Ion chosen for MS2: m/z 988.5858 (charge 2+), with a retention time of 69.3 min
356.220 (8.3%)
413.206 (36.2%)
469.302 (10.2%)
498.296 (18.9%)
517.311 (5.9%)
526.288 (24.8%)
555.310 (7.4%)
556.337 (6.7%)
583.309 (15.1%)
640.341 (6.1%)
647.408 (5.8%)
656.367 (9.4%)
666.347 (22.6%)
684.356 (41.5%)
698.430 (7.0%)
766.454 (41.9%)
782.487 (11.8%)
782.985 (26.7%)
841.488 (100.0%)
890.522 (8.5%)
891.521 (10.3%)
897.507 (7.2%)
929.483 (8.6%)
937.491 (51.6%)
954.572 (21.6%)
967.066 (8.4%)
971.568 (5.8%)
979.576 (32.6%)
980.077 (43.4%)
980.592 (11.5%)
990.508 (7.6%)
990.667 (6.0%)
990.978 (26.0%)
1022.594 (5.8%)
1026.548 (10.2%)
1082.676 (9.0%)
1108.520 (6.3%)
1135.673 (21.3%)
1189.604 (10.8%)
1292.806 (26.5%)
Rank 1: PVTDIGTPIKIPVGAATLGR (prob. 90%)
PTMs: none
Error: +5.3 ppm
Matched intensity: 61%
Backbone bonds with an ion: 9 of 19
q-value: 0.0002
Neutral mass: 1975.157 Da
Residues whose order the peaks leave open: P1-V2, T3-D4, P8-I9, P12-A15, A16-R20
What each peak is: b4 413.206 | a5 498.296 | y5 517.311 | b5 526.288 | b6 583.309 | a7 656.367 | b7-18 666.347 | b7 684.356 | y16^2 782.487 | y9 841.488 | y18^2 890.522 | y10 954.572 | prec-18^2 979.576 | prec-17^2 980.077 | b10 1022.594 | y11 1082.676 | b11 1135.673 | y13 1292.806

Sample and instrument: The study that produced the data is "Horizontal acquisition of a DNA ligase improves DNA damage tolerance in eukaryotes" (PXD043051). The sample was sourced from Adineta vaga. Experimental condition: material: whole animal soluble protein extract. enzyme=trypsin. Acquired on timsTOF Pro.